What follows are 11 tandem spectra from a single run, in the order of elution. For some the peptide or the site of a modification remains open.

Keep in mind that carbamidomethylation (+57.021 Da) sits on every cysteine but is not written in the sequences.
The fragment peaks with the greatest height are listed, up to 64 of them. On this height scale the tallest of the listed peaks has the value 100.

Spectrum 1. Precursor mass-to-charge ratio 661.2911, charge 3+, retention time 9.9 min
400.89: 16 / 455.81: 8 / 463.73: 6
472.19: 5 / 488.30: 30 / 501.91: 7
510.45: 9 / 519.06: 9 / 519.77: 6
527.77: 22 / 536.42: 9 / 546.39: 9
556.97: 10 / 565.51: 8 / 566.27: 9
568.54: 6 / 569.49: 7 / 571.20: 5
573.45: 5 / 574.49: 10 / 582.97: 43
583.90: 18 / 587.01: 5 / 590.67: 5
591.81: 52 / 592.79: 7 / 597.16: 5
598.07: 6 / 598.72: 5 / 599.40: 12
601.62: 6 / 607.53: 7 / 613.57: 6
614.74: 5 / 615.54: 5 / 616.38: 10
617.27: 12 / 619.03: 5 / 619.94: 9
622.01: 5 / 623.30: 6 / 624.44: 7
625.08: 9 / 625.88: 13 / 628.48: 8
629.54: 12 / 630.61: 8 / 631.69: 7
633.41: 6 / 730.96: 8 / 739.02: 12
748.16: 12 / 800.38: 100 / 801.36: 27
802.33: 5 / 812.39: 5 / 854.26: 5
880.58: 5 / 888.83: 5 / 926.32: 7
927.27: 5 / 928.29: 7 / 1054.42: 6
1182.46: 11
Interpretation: TSNEHNENQQPSQPSER (prob. 0.90)
Theoretical neutral mass: 1980.8522 Da
Interpreted peaks:
488.30 y4
616.38 y5
800.38 y7
400.89 y7++
812.39 b7
926.32 b8
463.73 b8++
1054.42 b9
527.77 b9++
1182.46 b10
591.81 b10++
748.16 b13++
599.40 y5-NH3
582.97 b10-H2O++
739.02 b13-H2O++
801.36 y7 isotope
927.27 b8 isotope

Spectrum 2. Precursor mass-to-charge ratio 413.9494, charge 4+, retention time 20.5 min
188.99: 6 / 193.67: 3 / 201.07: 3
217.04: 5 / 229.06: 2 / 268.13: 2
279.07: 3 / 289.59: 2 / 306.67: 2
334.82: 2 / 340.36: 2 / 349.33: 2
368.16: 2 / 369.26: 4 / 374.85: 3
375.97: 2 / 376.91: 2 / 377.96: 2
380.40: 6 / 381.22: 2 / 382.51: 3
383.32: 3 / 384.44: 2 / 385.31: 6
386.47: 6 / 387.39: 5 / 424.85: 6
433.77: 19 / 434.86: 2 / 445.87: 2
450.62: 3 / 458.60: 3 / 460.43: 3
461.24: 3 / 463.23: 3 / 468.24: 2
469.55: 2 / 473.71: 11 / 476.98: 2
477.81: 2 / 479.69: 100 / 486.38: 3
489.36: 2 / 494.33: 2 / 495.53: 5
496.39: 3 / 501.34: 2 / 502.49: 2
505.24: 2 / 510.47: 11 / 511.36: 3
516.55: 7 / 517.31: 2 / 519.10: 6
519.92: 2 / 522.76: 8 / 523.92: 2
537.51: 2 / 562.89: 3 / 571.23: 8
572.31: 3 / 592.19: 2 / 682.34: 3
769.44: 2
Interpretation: SESRPTEPSYDEKK (prob. 0.99)
Theoretical neutral mass: 1651.7689 Da
Interpreted peaks:
682.34 y5
479.69 y12+++
522.76 y13+++
217.04 b2
473.71 y12-H2O+++
433.77 y7++ or b8-H2O++

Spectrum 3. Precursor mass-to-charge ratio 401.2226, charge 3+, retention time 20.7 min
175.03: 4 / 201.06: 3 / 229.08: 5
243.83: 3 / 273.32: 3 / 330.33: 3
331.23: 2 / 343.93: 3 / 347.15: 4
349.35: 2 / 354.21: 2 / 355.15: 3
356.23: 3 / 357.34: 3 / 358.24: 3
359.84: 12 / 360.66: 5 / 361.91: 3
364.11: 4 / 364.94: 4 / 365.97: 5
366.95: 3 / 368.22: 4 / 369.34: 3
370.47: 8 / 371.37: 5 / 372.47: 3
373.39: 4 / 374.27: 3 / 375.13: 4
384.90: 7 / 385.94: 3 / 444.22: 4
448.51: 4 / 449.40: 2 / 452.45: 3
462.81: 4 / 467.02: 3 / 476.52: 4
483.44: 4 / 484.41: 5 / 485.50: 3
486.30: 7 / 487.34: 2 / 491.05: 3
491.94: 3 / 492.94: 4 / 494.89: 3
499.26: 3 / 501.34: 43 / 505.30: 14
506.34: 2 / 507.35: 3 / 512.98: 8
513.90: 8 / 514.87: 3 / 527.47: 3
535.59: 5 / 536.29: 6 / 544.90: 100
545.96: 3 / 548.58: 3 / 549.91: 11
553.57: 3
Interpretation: ISNEGSKPTIR (prob. 0.85)
Theoretical neutral mass: 1200.6463 Da
Interpreted peaks:
486.30 y4
544.90 y10++
505.30 b10-H2O++
501.34 y9++ or b5
487.34 y4 isotope

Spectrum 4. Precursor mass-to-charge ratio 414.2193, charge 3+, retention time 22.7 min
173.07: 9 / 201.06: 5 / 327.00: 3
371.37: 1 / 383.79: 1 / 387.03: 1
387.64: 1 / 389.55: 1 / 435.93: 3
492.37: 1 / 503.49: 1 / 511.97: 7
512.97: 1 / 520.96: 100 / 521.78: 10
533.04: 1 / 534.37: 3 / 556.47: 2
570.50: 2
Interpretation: TVGIAGHTYHGK (prob. 0.90)
Theoretical neutral mass: 1239.6360 Da
Interpreted peaks:
435.93 y8++
520.96 y10++
201.06 b2
511.97 y10-H2O++
173.07 a2

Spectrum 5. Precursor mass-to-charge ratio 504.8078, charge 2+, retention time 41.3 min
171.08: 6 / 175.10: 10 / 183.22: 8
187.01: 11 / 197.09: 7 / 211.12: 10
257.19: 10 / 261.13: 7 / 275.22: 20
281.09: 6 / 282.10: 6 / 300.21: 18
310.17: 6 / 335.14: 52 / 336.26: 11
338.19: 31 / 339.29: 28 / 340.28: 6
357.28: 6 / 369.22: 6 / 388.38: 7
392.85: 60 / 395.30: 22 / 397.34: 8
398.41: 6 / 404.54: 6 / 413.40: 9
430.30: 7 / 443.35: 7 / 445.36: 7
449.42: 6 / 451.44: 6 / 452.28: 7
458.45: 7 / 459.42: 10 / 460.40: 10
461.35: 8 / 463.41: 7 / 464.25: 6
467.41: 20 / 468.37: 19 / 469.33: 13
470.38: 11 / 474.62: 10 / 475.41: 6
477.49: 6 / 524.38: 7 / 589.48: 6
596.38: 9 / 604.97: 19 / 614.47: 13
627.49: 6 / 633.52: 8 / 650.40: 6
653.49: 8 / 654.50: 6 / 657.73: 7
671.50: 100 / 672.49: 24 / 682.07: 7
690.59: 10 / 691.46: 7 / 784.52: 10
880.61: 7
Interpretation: (pyro)-QILGEPIKK (prob. 0.99)
Theoretical neutral mass: 1007.6015 Da
Interpreted peaks:
275.22 y2
388.38 y3
614.47 y5
671.50 y6
784.52 y7
392.85 y7++
449.42 y8++
338.19 b3
395.30 b4
524.38 b5
257.19 y2-H2O
467.41 y4-H2O
596.38 y5-H2O
653.49 y6-H2O
880.61 y8-NH3
197.09 a2
310.17 a3
672.49 y6 isotope

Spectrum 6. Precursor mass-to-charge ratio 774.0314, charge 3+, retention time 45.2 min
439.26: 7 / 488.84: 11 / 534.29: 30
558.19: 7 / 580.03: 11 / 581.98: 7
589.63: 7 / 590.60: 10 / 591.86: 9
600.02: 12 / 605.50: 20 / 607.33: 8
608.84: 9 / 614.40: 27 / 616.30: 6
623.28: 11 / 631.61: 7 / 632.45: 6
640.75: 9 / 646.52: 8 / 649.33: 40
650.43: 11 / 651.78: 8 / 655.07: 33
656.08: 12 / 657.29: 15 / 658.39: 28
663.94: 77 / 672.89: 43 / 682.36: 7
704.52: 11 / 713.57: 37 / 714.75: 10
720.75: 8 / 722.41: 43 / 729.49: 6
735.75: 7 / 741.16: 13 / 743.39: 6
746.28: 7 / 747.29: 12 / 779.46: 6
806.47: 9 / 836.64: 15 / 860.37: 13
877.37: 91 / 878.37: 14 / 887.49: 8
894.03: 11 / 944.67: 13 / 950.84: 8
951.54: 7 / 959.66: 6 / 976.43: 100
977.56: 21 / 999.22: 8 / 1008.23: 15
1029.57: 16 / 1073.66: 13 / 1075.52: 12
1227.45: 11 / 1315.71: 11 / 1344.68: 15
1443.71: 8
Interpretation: FVMIHGNSANSSVVIDDNNMR (prob. 0.99)
Theoretical neutral mass: 2319.0736 Da
Interpreted peaks:
534.29 y4
649.33 y5
877.37 y7
439.26 y7++
976.43 y8
488.84 y8++
1075.52 y9
581.98 y10++
682.36 y12++
580.03 b11++
623.28 b12++
1344.68 b13
672.89 b13++
1443.71 b14
722.41 b14++
836.64 b16++
894.03 b17++
950.84 b18++
1008.23 b19++
1073.66 b20++
746.28 y6-H2O
747.29 y6-NH3
860.37 y7-NH3
616.30 y11-H2O++
614.40 b12-H2O++
663.94 b13-H2O++
713.57 b14-H2O++
999.22 b19-H2O++
650.43 y5 isotope
878.37 y7 isotope
977.56 y8 isotope

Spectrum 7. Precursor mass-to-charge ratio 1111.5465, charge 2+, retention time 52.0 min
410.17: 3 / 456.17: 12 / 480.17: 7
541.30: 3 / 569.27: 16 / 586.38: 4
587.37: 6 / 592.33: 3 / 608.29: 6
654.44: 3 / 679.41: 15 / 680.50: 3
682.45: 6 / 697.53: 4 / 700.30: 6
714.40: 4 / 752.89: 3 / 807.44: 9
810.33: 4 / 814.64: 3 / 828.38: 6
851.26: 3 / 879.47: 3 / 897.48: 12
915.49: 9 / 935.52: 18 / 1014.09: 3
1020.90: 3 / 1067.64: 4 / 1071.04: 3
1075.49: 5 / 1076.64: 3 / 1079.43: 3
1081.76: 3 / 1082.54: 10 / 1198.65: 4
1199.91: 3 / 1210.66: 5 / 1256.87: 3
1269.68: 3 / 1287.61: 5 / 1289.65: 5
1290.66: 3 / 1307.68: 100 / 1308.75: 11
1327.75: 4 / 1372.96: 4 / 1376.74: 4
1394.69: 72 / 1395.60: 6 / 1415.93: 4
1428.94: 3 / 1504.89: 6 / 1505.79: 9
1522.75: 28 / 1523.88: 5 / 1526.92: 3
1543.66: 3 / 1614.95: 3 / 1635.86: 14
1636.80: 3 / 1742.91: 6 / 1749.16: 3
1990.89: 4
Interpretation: ETQDLLQSPQFQQAQTFGR (prob. 0.99)
Theoretical neutral mass: 2221.0764 Da
Interpreted peaks:
480.17 y4
608.29 y5
679.41 y6
807.44 y7
935.52 y8
1082.54 y9
1210.66 y10
1307.68 y11
654.44 y11++
1394.69 y12
1522.75 y13
1635.86 y14
587.37 b5
700.30 b6
828.38 b7
915.49 b8
1287.61 b11
1543.66 b13
1614.95 b14
1742.91 b15
1990.89 b17
1289.65 y11-H2O
1376.74 y12-H2O
1504.89 y13-H2O
1505.79 y13-NH3
456.17 b4-H2O
569.27 b5-H2O
682.45 b6-H2O
810.33 b7-H2O
897.48 b8-H2O
1269.68 b11-H2O
680.50 y6 isotope
1308.75 y11 isotope
1395.60 y12 isotope
1523.88 y13 isotope
1636.80 y14 isotope

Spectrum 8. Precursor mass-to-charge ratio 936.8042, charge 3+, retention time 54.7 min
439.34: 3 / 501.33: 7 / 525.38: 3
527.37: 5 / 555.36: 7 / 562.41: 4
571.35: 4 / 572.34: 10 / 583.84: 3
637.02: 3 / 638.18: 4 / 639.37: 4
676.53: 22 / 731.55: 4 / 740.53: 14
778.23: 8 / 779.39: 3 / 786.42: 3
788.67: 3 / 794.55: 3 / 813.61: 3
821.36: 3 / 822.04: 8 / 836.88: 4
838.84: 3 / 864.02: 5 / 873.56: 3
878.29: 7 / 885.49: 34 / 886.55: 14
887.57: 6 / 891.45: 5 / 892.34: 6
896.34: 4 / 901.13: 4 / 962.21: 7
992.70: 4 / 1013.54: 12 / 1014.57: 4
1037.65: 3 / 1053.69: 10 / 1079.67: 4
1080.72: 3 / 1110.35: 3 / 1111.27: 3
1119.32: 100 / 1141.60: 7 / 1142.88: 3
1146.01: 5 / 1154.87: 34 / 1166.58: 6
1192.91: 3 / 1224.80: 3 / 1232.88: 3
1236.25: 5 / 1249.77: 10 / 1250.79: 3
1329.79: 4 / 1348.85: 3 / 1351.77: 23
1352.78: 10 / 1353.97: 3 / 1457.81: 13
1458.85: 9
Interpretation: VNMGVAPPSTVIYQPIQQPESAYYR (prob. 0.90)
Theoretical neutral mass: 2807.3953 Da
Interpreted peaks:
885.49 y7
1013.54 y8
1141.60 y9
571.35 y9++
1351.77 y11
676.53 y11++
740.53 y12++
822.04 y13++
1232.88 y22++
1053.69 b11
583.84 b12++
1329.79 b13
1457.81 b14
1236.25 b23++
572.34 y4 or b6
1119.32 y19++ or b21++
1154.87 y20++ or b22++
886.55 y7 isotope
1014.57 y8 isotope
1352.78 y11 isotope
1458.85 b14 isotope

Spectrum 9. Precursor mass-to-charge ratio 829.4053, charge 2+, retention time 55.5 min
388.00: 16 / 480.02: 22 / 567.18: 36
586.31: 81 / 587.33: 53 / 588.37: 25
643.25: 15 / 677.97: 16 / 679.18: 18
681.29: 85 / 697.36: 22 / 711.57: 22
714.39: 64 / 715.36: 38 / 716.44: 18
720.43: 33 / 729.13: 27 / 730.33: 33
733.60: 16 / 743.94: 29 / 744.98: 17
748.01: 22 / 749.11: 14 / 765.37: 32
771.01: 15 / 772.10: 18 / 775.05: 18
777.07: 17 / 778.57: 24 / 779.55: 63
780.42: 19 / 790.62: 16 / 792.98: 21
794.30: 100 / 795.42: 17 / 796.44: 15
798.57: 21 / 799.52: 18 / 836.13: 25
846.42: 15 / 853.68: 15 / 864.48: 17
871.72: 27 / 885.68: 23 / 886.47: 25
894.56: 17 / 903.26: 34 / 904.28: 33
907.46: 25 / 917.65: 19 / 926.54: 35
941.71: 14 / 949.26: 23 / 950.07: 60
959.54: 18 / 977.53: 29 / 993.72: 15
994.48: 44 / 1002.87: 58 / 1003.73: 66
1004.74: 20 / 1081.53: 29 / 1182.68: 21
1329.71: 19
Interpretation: SIQFTSSLLNCTMR (prob. 0.99)
Theoretical neutral mass: 1656.7964 Da
Interpreted peaks:
567.18 y4
681.29 y5
794.30 y6
907.46 y7
994.48 y8
1081.53 y9
1182.68 y10
1329.71 y11
864.48 b8
977.53 b9
846.42 b8-H2O
959.54 b9-H2O
795.42 y6 isotope

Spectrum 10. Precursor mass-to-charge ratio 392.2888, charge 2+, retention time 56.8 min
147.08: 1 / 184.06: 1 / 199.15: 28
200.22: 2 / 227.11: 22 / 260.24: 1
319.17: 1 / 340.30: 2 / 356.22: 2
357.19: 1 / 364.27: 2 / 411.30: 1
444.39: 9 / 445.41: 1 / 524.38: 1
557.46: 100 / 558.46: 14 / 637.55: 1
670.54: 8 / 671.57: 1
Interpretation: LLLAILK (prob. 0.50); alternatively LILAILK (prob. 0.50)
Interpreted peaks for the leading candidate:
260.24 y2
444.39 y4
557.46 y5
670.54 y6
227.11 b2
340.30 b3
411.30 b4
524.38 b5
637.55 b6
199.15 a2
445.41 y4 isotope
558.46 y5 isotope
671.57 y6 isotope

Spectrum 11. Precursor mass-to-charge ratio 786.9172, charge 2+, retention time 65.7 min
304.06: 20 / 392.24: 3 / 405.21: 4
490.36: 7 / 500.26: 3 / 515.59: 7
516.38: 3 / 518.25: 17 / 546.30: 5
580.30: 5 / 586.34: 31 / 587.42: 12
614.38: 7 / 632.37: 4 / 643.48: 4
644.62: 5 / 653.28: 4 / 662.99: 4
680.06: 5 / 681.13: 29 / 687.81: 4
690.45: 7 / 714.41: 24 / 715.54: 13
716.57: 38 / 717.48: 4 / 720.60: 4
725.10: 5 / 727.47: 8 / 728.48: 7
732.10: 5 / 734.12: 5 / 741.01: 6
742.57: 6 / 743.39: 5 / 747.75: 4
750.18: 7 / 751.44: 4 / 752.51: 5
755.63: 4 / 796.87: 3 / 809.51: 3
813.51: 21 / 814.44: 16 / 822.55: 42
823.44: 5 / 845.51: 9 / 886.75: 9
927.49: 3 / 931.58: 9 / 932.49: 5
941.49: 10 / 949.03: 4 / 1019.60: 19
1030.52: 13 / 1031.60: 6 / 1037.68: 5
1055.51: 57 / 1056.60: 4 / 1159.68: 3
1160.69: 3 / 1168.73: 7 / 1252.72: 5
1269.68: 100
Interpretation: SGLFLPINVNDVPST (prob. 0.90)
Theoretical neutral mass: 1571.8195 Da
Interpreted peaks:
304.06 y3
632.37 y6
845.51 y8
1055.51 y10
1168.73 y11
405.21 b4
941.49 b9
1269.68 b12
714.41 y7-NH3
1252.72 b12-NH3
490.36 a5
518.25 y5 or b5
715.54 y7-NH3 isotope
1056.60 y10 isotope

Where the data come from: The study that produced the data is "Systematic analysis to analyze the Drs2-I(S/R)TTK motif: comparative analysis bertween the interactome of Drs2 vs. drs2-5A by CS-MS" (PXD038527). The sample was prepared from Saccharomyces cerevisiae. Recorded for this sample: material: cells; treatment: DSSO crosslinking 2.5 mM; extract: GFP-Trap pull-down. Protease for the digest: trypsin. Fragmentation was carried out by CID, with LTQ Orbitrap Velos as the instrument. Fragment masses are of low resolution, good to about 0.5 m/z.